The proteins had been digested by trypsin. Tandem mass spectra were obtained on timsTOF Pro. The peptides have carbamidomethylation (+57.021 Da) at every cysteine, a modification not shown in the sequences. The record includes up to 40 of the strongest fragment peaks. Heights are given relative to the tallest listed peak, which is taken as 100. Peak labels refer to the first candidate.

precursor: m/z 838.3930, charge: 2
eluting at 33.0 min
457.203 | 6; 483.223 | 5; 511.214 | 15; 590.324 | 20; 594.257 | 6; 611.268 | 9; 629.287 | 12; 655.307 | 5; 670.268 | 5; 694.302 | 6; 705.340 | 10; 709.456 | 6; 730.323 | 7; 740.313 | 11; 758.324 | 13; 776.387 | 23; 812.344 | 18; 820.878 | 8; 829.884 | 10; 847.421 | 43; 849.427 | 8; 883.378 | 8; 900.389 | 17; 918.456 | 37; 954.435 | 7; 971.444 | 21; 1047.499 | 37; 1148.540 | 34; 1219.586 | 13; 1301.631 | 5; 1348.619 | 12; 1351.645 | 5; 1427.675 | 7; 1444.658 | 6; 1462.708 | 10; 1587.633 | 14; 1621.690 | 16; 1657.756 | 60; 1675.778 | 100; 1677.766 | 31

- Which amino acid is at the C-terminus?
  Arginine (R).

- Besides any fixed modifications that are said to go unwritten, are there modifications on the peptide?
  No, there is none to report.

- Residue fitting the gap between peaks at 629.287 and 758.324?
  The spacing of 129.037 matches glutamate (E), whose residue mass is 129.043.

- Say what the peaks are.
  [(457.203, "b5"), (511.214, "b6-NH3"), (590.324, "y5"), (611.268, "b7-H2O"), (629.287, "b7"), (705.340, "y6"), (740.313, "b8-H2O"), (758.324, "b8"), (776.387, "y7"), (812.344, "b9-NH3"), (829.884, "p-NH3++"), (847.421, "y8"), (883.378, "b10-NH3"), (900.389, "b10"), (918.456, "y9"), (971.444, "b11"), (1047.499, "y10"), (1148.540, "y11"), (1219.586, "y12"), (1348.619, "y13"), (1444.658, "y14-H2O"), (1675.778, "p")]

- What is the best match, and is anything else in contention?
  GGVNEATEAAADSQSIR [0.99]

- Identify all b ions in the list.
  b5, b7, b8, b10 and b11.